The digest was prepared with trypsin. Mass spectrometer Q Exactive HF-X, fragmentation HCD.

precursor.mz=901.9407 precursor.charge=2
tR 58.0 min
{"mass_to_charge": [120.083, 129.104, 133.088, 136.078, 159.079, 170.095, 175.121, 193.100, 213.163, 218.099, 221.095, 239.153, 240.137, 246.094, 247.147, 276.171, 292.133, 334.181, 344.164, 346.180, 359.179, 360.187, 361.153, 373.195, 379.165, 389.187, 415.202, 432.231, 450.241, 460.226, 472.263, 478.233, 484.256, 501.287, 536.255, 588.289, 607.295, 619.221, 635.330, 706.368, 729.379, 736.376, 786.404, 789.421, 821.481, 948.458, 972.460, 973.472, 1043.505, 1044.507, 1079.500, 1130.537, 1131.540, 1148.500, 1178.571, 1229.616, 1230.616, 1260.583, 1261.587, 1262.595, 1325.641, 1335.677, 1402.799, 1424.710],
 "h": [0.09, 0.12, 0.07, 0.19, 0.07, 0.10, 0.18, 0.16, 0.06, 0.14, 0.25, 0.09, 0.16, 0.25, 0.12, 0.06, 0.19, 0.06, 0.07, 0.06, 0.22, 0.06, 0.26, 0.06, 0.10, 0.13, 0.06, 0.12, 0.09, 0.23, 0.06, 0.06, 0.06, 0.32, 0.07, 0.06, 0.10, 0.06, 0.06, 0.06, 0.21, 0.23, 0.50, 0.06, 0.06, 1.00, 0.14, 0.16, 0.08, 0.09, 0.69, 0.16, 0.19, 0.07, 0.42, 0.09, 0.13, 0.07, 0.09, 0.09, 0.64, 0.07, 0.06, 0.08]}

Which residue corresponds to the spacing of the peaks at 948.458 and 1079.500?
Gap 131.042: methionine (M), residue mass 131.040.

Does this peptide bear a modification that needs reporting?
The answer is no.

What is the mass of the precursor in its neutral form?
1801.867 Da; that is (m/z − 1.00728) times 2.

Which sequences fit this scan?
GYASVFVMPDTMSIER
Match confidence: 99%

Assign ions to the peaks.
y8 948.46
y9 1079.50
y11 1325.64
y10 1178.57
b4-H2O 361.15
b2 221.10
b5-H2O 460.23
y6 736.38
b3 292.13
Y immonium 136.08
y1 175.12
a2 193.10
internal VF 247.15
b4 379.17
b6-H2O 607.30
F immonium 120.08
a5 450.24
y12 1424.71
internal AS 159.08
b7-H2O 706.37
y5 635.33
b5 478.23
internal SVF 334.18